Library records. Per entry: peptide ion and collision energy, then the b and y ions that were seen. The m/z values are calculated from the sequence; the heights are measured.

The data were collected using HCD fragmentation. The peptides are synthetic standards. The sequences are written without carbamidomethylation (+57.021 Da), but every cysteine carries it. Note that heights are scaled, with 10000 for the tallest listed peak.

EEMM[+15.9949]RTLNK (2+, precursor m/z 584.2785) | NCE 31
[
147.113;8457 "y1"
259.092;5522 "b2"
261.156;10000 "y2"
374.240;1469 "y3"
390.133;1091 "b3"
455.236;7124 "y7 2+"
519.757;3208 "y8 2+"
631.389;2126 "y5"
693.269;654 "b5"
778.424;1981 "y6"
794.317;1217 "b6"
907.401;5820 "b7"
909.464;5503 "y7"
1021.444;4629 "b8"
]

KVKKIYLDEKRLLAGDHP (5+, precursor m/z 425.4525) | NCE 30
[
116.071;10000 "y1"
228.171;1654 "b2"
242.684;132 "b4 2+"
248.611;291 "y5 2+"
253.130;753 "y2"
299.226;435 "b5 2+"
336.198;247 "y9 3+"
356.266;985 "b3"
368.156;289 "y3"
379.212;4238 "y10 3+"
380.758;334 "b6 2+"
425.178;3027 "y4"
437.300;476 "b7 2+"
439.746;594 "y8 2+"
484.361;425 "b4"
494.813;2174 "b8 2+"
496.215;2905 "y5"
503.793;1168 "y9 2+"
509.604;836 "y13 3+"
543.347;752 "b13 3+"
586.033;208 "b15 3+"
589.997;360 "y15 3+"
597.445;411 "b5"
609.299;241 "y6"
624.375;1613 "b16 3+"
625.828;1300 "y11 2+"
632.695;262 "y16 3+"
682.370;790 "y12 2+"
701.432;181 "b11 2+"
760.508;235 "b6"
763.902;612 "y13 2+"
884.491;361 "y15 2+"
]

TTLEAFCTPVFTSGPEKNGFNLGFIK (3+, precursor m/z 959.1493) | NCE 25
[
147.113;303 "y1"
203.103;3262 "b2"
260.197;396 "y2"
316.187;1373 "b3"
407.265;280 "y3"
445.229;4114 "b4"
464.287;586 "y4"
516.266;2622 "b5"
577.371;269 "y5"
663.335;1120 "b6"
682.372;145 "y12 2+"
691.414;211 "y6"
710.883;269 "y13 2+"
754.399;384 "y14 2+"
804.923;778 "y15 2+"
823.365;395 "b7"
878.457;1019 "y16 2+"
895.504;330 "y8"
924.413;246 "b8"
927.991;175 "y17 2+"
976.517;9019 "y18 2+"
1009.547;374 "y9"
1027.041;5249 "y19 2+"
1107.057;10000 "y20 2+"
1137.641;202 "y10"
1180.591;9922 "y21 2+"
1216.109;8398 "y22 2+"
1280.631;4763 "y23 2+"
1337.173;1454 "y24 2+"
1363.737;351 "y12"
1420.758;415 "y13"
1507.790;344 "y14"
1608.838;459 "y15"
1755.906;206 "y16"
]

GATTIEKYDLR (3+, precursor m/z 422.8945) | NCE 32
[
129.066;1256 "b2"
175.119;1439 "y1"
202.119;51 "y3 2+"
230.114;352 "b3"
283.650;173 "y4 2+"
288.203;10000 "y2"
347.698;674 "y5 2+"
403.230;2329 "y3"
412.219;652 "y6 2+"
468.761;1184 "y7 2+"
519.285;1018 "y8 2+"
566.293;2839 "y4"
569.809;577 "y9 2+"
605.327;34 "y10 2+"
694.388;2230 "y5"
823.431;3003 "y6"
936.515;911 "y7"
1037.563;88 "y8"
]

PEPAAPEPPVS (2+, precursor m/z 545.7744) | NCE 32
[
106.050;815 "y1"
205.118;257 "y2"
227.103;3564 "b2"
302.171;2042 "y3"
324.155;1410 "b3"
395.193;2617 "b4"
399.224;9946 "y4"
466.230;6646 "b5"
563.282;918 "b6"
625.319;370 "y6"
692.325;10000 "b7"
789.378;659 "b8"
]

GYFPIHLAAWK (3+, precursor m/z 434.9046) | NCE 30
[
147.113;3066 "y1"
159.094;2815 "immonium W"
221.092;2800 "b2"
333.192;2056 "y2"
363.208;6465 "y6 2+"
404.229;1248 "y3"
419.750;1974 "y7 2+"
468.277;10000 "y8 2+"
475.266;3098 "y4"
541.811;4353 "y9 2+"
588.350;3408 "y5"
725.409;7827 "y6"
838.493;2903 "y7"
935.546;1088 "y8"
]

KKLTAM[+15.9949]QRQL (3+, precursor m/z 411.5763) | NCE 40
[
129.102;10000 "b2 2+"
132.102;2427 "y1"
257.197;667 "b2"
370.281;579 "b3"
409.234;250 "b7 2+"
416.262;2153 "y3"
487.284;336 "b8 2+"
542.366;285 "b5"
544.320;3696 "y4"
691.356;663 "y5"
863.440;301 "y7"
]

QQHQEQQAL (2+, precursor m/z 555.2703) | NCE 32
[
132.102;6162 "y1"
203.139;5977 "y2"
257.124;1602 "b2"
326.146;3840 "b5 2+"
390.175;7495 "b6 2+"
394.183;1810 "b3"
454.204;5020 "b7 2+"
522.242;1740 "b4"
651.284;6040 "b5"
779.343;10000 "b6"
907.402;2703 "b7"
]

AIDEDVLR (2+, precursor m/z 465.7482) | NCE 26
[
175.119;445 "y1"
185.128;3369 "b2"
288.203;361 "y2"
300.155;808 "b3"
316.174;11 "y5 2+"
373.688;154 "y6 2+"
387.271;720 "y3"
429.198;79 "b4"
430.230;616 "y7 2+"
502.298;1135 "y4"
544.225;53 "b5"
631.341;1366 "y5"
643.293;33 "b6"
746.368;10000 "y6"
859.452;166 "y7"
]

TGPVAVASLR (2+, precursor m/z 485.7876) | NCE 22
[
159.076;273 "b2"
175.119;83 "y1"
256.129;320 "b3"
288.203;85 "y2"
355.198;866 "b4"
358.227;16 "y7 2+"
375.235;487 "y3"
406.753;10000 "y8 2+"
426.235;1255 "b5"
435.264;841 "y9 2+"
446.272;1521 "y4"
525.303;587 "b6"
545.341;2681 "y5"
596.340;211 "b7"
616.378;3005 "y6"
683.372;38 "b8"
715.446;556 "y7"
796.456;19 "b9"
812.499;459 "y8"
869.520;94 "y9"
]